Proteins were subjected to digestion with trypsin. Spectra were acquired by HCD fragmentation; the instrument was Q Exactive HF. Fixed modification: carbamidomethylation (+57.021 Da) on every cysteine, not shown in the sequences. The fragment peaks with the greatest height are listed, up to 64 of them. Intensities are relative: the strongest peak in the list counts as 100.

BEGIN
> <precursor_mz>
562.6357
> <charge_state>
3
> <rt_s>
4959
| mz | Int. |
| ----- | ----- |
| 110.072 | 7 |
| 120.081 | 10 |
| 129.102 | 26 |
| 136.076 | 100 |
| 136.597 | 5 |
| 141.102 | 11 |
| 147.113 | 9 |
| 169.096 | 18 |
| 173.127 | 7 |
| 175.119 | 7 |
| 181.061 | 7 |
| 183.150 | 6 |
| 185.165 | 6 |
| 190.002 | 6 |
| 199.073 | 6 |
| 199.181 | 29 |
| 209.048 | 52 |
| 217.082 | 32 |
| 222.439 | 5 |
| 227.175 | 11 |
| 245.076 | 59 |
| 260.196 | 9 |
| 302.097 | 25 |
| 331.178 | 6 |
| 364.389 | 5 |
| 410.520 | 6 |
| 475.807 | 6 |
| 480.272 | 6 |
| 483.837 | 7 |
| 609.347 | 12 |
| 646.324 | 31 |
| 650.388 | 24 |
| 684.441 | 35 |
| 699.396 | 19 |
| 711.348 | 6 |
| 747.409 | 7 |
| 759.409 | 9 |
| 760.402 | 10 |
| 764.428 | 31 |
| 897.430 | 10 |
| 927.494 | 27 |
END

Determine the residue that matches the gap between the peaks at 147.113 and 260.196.
The peaks are 113.083 apart, matching leucine or isoleucine (L/I) with residue mass 113.084.

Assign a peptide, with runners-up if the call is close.
MKADSILYNGGYILK
ID confidence: 99%

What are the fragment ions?
147.11 y1; 260.20 y2; 650.39 y6; 764.43 y7; 927.49 y8; 331.18 b3; 646.32 b6; 759.41 b7; 129.10 y1-H2O; 747.41 y7-NH3; 136.08 imm Y

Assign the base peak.
m/z 136.076 represents imm Y, namely the immonium ion of tyrosine.

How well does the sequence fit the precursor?
Computed m/z 562.6359, giving -0.3 ppm error.